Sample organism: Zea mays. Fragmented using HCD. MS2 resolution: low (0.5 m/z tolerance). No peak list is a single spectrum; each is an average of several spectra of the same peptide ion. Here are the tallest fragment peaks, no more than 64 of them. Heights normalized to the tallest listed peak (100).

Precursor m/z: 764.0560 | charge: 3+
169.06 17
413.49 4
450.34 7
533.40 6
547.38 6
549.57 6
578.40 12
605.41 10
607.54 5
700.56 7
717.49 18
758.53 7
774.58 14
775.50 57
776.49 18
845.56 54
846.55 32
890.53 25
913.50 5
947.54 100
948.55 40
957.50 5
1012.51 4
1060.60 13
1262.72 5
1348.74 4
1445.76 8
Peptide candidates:
  APVAQHLQPSSNLGDGNGLSTAR (90%)
PTMs: none
Explained intensity: 82%
Fragment matches:
169.06 17 b(2)
413.49 4 none
450.34 7 b(5)-NH3
533.40 6 none
547.38 6 y(5)
549.57 6 none
578.40 12 none
605.41 10 none
607.54 5 none
700.56 7 none
717.49 18 b(7)
758.53 7 none
774.58 14 none
775.50 57 y(8)
776.49 18 y(8) isotope
845.56 54 b(8)
846.55 32 b(8) isotope
890.53 25 y(9)
913.50 5 none
947.54 100 y(10)
948.55 40 y(10) isotope
957.50 5 none
1012.51 4 none
1060.60 13 y(11)
1262.72 5 none
1348.74 4 y(14)
1445.76 8 y(15)